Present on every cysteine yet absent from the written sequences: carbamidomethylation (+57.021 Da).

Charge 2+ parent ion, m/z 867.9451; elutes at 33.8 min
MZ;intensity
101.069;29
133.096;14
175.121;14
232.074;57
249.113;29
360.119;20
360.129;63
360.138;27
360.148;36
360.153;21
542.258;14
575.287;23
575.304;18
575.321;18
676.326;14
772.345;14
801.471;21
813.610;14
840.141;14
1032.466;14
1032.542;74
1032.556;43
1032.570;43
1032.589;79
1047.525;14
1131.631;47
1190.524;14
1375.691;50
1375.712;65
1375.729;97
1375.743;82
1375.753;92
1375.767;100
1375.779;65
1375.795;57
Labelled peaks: y1 +R at 175.121 | y5 at 575.321 | y7 +IL at 801.471 | y10 +SGS at 1032.570 | y11 +V at 1131.631 | y13 +PF at 1375.753 | b2 +CA at 232.074 | b3 +Q at 360.138 | b10 at 1047.525 | b7-18 at 772.345 | internal PFVSGS at 575.287 | Imm-Q at 101.069
Possible peptides:
* CAQPFVSGSILTALDR 99%
PTMs: only the fixed ones
Theoretical neutral mass: 1733.8771 Da
Precursor error: -0.8 ppm
Explained intensity: 29%
Bond coverage: 8 of 15

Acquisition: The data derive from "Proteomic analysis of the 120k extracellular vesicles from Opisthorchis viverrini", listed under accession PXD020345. This sample is of Opisthorchis viverrini origin. Proteins were subjected to digestion with trypsin. The measurements were made on TripleTOF 6600.